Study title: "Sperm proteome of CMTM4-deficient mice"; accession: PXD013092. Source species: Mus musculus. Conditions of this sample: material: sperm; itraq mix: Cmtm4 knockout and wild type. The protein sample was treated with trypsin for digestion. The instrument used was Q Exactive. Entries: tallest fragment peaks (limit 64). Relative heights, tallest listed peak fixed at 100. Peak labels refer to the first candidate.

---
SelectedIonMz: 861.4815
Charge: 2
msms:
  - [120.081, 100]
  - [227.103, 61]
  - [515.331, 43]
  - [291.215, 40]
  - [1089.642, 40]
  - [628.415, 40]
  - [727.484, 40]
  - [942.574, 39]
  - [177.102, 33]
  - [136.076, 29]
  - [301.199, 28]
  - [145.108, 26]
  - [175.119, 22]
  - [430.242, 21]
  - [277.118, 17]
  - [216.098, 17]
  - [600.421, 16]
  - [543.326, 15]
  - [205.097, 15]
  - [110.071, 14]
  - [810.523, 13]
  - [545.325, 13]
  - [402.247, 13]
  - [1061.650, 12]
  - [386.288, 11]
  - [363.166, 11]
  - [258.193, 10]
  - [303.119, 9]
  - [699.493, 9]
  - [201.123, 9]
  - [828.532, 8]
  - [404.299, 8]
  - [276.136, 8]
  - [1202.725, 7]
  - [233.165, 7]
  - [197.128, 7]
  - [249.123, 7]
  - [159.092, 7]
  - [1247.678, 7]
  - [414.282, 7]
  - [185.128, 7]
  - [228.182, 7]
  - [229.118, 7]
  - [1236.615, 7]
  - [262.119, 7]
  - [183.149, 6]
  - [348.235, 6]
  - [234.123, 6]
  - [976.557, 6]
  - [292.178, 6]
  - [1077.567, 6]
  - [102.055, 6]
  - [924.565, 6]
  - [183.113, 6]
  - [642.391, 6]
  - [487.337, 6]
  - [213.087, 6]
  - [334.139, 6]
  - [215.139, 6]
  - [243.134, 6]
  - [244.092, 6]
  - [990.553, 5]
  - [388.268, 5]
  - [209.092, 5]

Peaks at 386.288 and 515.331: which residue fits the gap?
A residue mass of 129.043, that of glutamate (E), matches the observed gap of 129.043.

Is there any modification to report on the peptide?
Yes. To report: an iTRAQ 4-plex tag on K2.

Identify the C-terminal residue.
Proline, P.

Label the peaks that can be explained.
b2 +LK[iTRAQ4plex] = 386.288 | b3 +E = 515.331 | b4 +I = 628.415 | b5 +V = 727.484 | b6 +T = 828.532 | b7 +N = 942.574 | b8 +F = 1089.642 | b8(2+) = 545.325 | b9 +L = 1202.725 | y2-H2O = 227.103 | b6-H2O = 810.523 | b7-H2O = 924.565 | a3 = 487.337 | a4 = 600.421 | a5 = 699.493 | a8 = 1061.650 | int. GF-CO = 177.102 | int. VT-H2O = 183.113 | int. LA = 185.128 | int. VT = 201.123 | int. GF = 205.097 | int. EI-CO = 215.139 | int. TN = 216.098 | int. NF-CO = 234.123 | int. EI = 243.134 | int. FE-CO = 249.123 | int. NF = 262.119 | int. AGF = 276.136 | int. FE = 277.118 | int. GFE = 334.139 | int. TNF = 363.166 | int. K[iTRAQ4plex]E = 402.247 | immonium E = 102.055 | immonium F = 120.081 | whole tag = 145.108

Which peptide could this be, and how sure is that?
LK[iTRAQ4plex]EIVTNFLAGFEP
Certainty: 99%
Also possible: n/a

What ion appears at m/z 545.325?
m/z 545.325: b8(2+), the first 8 residues (LKEIVTNF), charge 2+.

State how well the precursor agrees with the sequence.
Theoretical m/z 861.4834; mass error -2.2 ppm.